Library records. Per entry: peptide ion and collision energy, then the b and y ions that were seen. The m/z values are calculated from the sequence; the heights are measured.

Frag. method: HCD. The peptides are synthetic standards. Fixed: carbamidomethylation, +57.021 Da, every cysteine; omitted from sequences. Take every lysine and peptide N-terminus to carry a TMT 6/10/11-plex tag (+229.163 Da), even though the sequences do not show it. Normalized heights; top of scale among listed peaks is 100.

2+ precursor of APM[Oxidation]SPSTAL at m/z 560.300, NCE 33
(132.1019,10) <y1>,
(203.1390,19) <y2>,
(301.2073,12) <b1>,
(304.1867,2) <y3>,
(398.2601,2) <b2>,
(488.2715,7) <y5>,
(545.2955,30) <b3>,
(632.3275,100) <b4>,
(729.3802,2) <b5>,
(816.4123,11) <b6>,
(917.4600,12) <b7>,
(988.4971,6) <b8>

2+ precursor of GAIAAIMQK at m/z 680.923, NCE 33
(287.1917,15) <b1>,
(358.2288,38) <b2>,
(376.2757,100) <y1>,
(471.3128,43) <b3>,
(502.3122,8) <y7^2>,
(504.3343,25) <y2>,
(542.3500,43) <b4>,
(613.3871,45) <b5>,
(635.3748,51) <y3>,
(726.4711,34) <b6>,
(748.4589,24) <y4>,
(819.4960,25) <y5>,
(857.5116,21) <b7>,
(890.5331,34) <y6>,
(985.5702,15) <b8>,
(1003.6171,16) <y7>

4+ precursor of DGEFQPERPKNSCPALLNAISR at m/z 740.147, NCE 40
(175.1190,79) <y1>,
(262.1510,12) <y2>,
(345.1971,32) <b1>,
(375.2350,11) <y3>,
(402.2186,10) <b2>,
(446.2722,22) <y4>,
(477.7902,6) <y9^2>,
(531.2612,80) <b3>,
(560.3151,66) <y5>,
(586.3176,9) <b11^3>,
(594.7960,18) <b8^2>,
(615.3283,13) <b12^3>,
(642.7017,9) <y15^3>,
(668.6718,56) <b13^3>,
(673.3992,78) <y6>,
(678.3297,41) <b4>,
(701.0228,23) <b14^3>,
(718.0668,10) <y17^3>,
(724.7018,100) <b15^3>,
(760.7530,4) <y18^3>,
(762.3965,64) <b16^3>,
(786.4832,59) <y7>,
(800.0912,20) <b17^3>,
(806.3882,62) <b5>,
(809.7758,8) <y19^3>,
(838.1055,37) <b18^3>,
(857.5203,34) <y8>,
(861.7845,9) <b19^3>,
(871.7971,13) <y21^3>,
(878.9728,10) <b11^2>,
(885.4983,29) <y14^2>,
(922.4888,8) <b12^2>,
(928.4899,25) <b21^3>,
(954.5731,99) <y9>,
(1002.5041,10) <b13^2>,
(1032.4835,16) <b7>,
(1051.0305,7) <b14^2>,
(1076.5966,26) <y17^2>,
(1086.5491,18) <b15^2>,
(1114.6038,15) <y10>,
(1140.6259,7) <y18^2>,
(1143.0911,6) <b16^2>,
(1201.6357,11) <y11>,
(1315.6787,13) <y12>

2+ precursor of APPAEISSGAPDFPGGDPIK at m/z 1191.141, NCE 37
(301.2073,24) <b1>,
(376.2757,28) <y1>,
(398.2601,5) <b2>,
(489.3598,3) <y2>,
(566.3500,3) <b4>,
(586.4125,100) <y3>,
(636.3453,1) <y10^2>,
(695.3926,12) <b5>,
(701.4395,2) <y4>,
(758.4610,2) <y5>,
(808.4766,4) <b6>,
(815.4824,2) <y6>,
(895.5087,3) <b7>,
(912.5352,16) <y7>,
(982.5406,2) <b8>,
(1039.5621,4) <b9>,
(1041.0413,5) <y19^2>,
(1059.6036,8) <y8>,
(1110.5992,6) <b10>,
(1271.6833,8) <y10>,
(1322.6790,3) <b12>,
(1399.7419,1) <y12>

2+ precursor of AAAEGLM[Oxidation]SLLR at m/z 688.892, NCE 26
(175.1190,100) <y1>,
(288.2030,13) <y2>,
(301.2073,98) <b1>,
(372.2444,61) <b2>,
(401.2871,11) <y3>,
(443.2816,43) <b3>,
(488.3191,17) <y4>,
(572.3242,78) <b4>,
(629.3456,18) <b5>,
(635.3545,10) <y5>,
(742.4297,53) <b6>,
(748.4386,7) <y6>,
(805.4600,52) <y7>,
(889.4651,21) <b7>,
(934.5026,24) <y8>,
(976.4971,19) <b8>,
(1005.5397,32) <y9>,
(1076.5769,47) <y10>,
(1089.5812,28) <b9>,
(1202.6653,40) <b10>

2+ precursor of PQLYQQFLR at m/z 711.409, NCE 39
(175.1190,100) <y1>,
(288.2030,12) <y2>,
(327.2230,2) <b1>,
(435.2714,12) <y3>,
(455.2816,62) <b2>,
(563.3300,13) <y4>,
(568.3656,83) <b3>,
(691.3886,13) <y5>,
(731.4290,57) <b4>,
(854.4519,21) <y6>,
(859.4875,37) <b5>,
(967.5359,15) <y7>,
(987.5461,35) <b6>,
(1095.5946,11) <y8>,
(1134.6145,13) <b7>,
(1247.6986,15) <b8>

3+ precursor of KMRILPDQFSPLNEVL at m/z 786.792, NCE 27
(132.1019,5) <y1>,
(231.1703,16) <y2>,
(550.8726,13) <b5^2>,
(656.9124,16) <b7^2>,
(684.3926,8) <y6>,
(720.9417,8) <b8^2>,
(771.4247,3) <y7>,
(794.4759,21) <b9^2>,
(837.9919,87) <b10^2>,
(943.0603,45) <b12^2>,
(1000.0818,32) <b13^2>,
(1064.6031,100) <b14^2>,
(1114.1373,8) <b15^2>